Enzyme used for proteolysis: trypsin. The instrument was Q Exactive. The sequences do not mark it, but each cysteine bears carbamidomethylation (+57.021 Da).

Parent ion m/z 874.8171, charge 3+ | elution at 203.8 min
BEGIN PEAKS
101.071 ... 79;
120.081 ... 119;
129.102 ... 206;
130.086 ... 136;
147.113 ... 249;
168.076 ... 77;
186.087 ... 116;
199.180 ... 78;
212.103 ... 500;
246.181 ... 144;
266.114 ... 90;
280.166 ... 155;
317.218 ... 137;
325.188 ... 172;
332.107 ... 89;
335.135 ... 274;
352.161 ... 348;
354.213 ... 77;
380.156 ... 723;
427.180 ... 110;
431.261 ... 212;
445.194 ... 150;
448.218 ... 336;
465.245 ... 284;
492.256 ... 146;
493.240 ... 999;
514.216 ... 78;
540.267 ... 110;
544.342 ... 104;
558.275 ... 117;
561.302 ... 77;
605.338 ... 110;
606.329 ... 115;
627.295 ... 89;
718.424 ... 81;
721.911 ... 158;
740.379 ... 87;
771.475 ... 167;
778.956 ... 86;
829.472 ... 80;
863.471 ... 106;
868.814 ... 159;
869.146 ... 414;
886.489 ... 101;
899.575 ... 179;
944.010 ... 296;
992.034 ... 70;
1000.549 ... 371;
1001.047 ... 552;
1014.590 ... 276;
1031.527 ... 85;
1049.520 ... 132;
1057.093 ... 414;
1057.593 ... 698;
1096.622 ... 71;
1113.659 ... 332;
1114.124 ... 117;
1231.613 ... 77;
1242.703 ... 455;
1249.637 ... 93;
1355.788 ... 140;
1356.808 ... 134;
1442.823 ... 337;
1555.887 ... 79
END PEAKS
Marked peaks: b5-NH3 = 493.240; b4-NH3 = 380.156; y19^2 iso1 = 1057.593; y18^2 iso1 = 1001.047; internal PN = 212.103; y19^2 = 1057.093; precursor-NH3^3 = 869.146; y18^2 = 1000.549; y13 = 1442.823; y10 = 1113.659; y17^2 = 944.010; y9 = 1014.590; y1 = 147.113; y4 = 431.261; y1-H2O = 129.102; y8 = 899.575; internal PNI = 325.188; y7 = 771.475; precursor-H2O^3 = 868.814; y13^2 = 721.911; internal LDDT = 445.194; b5-H2O = 492.256; y2 = 246.181; y12 = 1355.788; y3 = 317.218; y1-NH3 = 130.086; b10-H2O = 1049.520; b2 = 186.087; b6-NH3 = 606.329; b6-H2O = 605.338; y5 = 544.342; y16^2 = 886.489; b12-H2O = 1249.637; b3-NH3 = 266.114; internal DDT = 332.107; b19-NH3^2 = 1031.527; b7-H2O = 718.424; y14 = 1555.887; a1 = 101.071; b2-H2O = 168.076; y10-NH3 = 1096.622; y18-NH3^2 = 992.034
Match: QGPNILLDDTLSVE[Methyl]VDKNLLNAVK
Estimated confidence: about even, 50%
Precursor neutral mass: 2621.429 Da